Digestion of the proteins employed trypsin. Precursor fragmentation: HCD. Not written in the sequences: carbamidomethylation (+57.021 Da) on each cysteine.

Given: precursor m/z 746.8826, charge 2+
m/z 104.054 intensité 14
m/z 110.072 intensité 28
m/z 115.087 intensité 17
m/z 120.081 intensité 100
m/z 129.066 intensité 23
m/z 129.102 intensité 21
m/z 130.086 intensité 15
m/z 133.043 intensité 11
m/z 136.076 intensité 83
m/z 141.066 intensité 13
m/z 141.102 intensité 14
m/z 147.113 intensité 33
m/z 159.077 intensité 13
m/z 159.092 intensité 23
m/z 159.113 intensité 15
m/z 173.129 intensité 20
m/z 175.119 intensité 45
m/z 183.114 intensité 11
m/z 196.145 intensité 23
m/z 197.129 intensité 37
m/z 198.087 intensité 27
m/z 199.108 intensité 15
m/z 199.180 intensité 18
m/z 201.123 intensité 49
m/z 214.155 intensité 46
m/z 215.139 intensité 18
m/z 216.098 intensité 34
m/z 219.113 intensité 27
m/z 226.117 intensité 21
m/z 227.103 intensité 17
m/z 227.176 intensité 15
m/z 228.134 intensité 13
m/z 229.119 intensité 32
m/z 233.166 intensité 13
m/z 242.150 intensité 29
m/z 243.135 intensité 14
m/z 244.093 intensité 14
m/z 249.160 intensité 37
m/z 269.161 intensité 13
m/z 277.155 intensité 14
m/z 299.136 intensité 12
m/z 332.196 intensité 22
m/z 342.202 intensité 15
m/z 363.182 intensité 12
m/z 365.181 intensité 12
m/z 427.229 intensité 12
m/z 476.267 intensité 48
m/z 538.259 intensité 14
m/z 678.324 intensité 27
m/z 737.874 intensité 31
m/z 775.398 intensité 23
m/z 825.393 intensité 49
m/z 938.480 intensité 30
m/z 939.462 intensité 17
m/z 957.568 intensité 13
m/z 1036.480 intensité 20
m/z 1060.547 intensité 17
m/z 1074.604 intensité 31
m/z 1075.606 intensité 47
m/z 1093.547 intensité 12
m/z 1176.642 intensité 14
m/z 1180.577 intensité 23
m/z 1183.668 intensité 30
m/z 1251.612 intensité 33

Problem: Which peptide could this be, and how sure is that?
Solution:
- QLANQLFSDLGMR (prob. 0.99)

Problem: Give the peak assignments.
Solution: y1+ = 175.119, y3+ = 363.182, y4+ = 476.267, y6+ = 678.324, y7+ = 825.393, y8+ = 938.480, y10+ = 1180.577, y11+ = 1251.612, b2+ = 242.150, b4+ = 427.229, b5-NH3+ = 538.259, a2+ = 214.155, prec-H2O++ = 737.874, M immonium = 104.054, F immonium = 120.081

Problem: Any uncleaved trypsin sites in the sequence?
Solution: No site was missed.